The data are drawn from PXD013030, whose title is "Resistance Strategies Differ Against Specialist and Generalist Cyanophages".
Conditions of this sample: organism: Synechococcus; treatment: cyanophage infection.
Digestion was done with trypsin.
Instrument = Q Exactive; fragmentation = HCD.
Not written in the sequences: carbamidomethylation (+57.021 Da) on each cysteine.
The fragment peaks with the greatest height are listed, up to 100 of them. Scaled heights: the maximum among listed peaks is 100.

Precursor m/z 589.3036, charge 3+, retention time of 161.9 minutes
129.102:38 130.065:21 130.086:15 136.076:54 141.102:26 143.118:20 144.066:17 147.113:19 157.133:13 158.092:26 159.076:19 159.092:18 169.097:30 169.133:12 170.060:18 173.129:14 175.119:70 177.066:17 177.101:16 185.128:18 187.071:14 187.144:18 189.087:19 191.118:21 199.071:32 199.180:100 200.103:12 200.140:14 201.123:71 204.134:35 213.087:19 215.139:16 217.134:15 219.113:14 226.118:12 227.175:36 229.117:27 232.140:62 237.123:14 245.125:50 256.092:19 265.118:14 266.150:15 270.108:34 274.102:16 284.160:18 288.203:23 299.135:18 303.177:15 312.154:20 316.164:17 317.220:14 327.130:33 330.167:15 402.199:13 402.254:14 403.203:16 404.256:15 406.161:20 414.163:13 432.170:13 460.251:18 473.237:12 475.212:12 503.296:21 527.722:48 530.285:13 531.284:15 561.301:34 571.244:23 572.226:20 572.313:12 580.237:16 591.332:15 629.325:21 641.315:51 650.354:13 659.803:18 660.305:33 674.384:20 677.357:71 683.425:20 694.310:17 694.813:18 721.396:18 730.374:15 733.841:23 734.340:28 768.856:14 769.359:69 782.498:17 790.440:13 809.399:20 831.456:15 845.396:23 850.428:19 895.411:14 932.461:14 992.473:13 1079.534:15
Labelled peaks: Y immonium (136.076), y1-NH3 (158.092), y1 (175.119), a2 (201.123), b2 (229.117), y2 (303.177), b3-H2O (312.154), b3 (330.167), y3 (402.254), b4-H2O (475.212), y4 (503.296), y10(2+) (530.285), y5-H2O (572.313), y6 (677.357), y7 (790.440)
Plausible peptides:
  DLTYLTGPDLSSTVQR | 99%
Mods: none
Calculated monoisotopic mass: 1764.8894 Da
Precursor mass error: -0.2 ppm
Backbone bonds with an ion: 9 of 15
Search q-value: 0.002
Observed mass: 1764.889 Da
Residues the ladder does not order: D1-L2, Y4-T6, G7-D9